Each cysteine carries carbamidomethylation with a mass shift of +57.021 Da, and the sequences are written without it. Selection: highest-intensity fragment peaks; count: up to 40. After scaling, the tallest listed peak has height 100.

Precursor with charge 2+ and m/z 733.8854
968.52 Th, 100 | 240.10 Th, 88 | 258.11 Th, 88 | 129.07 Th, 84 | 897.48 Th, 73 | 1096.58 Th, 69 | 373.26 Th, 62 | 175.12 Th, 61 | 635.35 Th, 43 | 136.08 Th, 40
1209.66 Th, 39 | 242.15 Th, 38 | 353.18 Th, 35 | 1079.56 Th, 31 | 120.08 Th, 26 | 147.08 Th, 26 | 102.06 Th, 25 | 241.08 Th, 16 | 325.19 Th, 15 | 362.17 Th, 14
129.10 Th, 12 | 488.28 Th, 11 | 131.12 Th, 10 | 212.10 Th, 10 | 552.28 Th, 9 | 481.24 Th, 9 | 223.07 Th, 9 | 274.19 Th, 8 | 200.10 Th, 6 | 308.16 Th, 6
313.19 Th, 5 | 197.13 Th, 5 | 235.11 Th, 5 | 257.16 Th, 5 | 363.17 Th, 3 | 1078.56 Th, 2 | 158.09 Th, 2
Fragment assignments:
y1: 175.12
y2: 274.19
y3: 373.26
y4: 488.28
y5: 635.35
y7: 897.48
y8: 968.52
y9: 1096.58
y10: 1209.66
b2: 258.11
y1-NH3: 158.09
y2-NH3: 257.16
y9-H2O: 1078.56
y9-NH3: 1079.56
b2-H2O: 240.10
b2-NH3: 241.08
b3-H2O: 353.18
b4-H2O: 481.24
b5-H2O: 552.28
a1: 102.06
int. QA: 200.10
int. AY: 235.11
int. QI: 242.15
int. IQA: 313.19
int. VFD: 362.17
int. QAY: 363.17
imm(F): 120.08
imm(Y): 136.08
Proposed peptides: {"EQIQAYVFDVVR": "99%"}
Modified residues: none; Elemental formula: C67H103N17O20; Theoretical neutral mass: 1465.7565 Da; Explained intensity: 84%; Bond coverage: 9 of 11; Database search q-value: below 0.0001; Source protein: Hypersensitive-induced response protein 4 (HIR4, Q9FHM7); Residues: 97-108; Observed mass: 1465.756 Da; Order not fixed by the main ion series: E1-Q2, Y6-V7

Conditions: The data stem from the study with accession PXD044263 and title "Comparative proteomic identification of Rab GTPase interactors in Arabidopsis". The sample originates from Arabidopsis thaliana. The sample: strain: Col-0; material: roots; treatment: naphthyl acetic acid; dose: 5 µM; time: 3 days after treatment (17 days growth); medium: 0.3x Murashige and Skoog, 1% sucrose, liquid; extract: anti-GFP co-immunoprecipitation of crosslinked microsomes. Peptides were generated by digestion with trypsin. Data acquired on Q Exactive.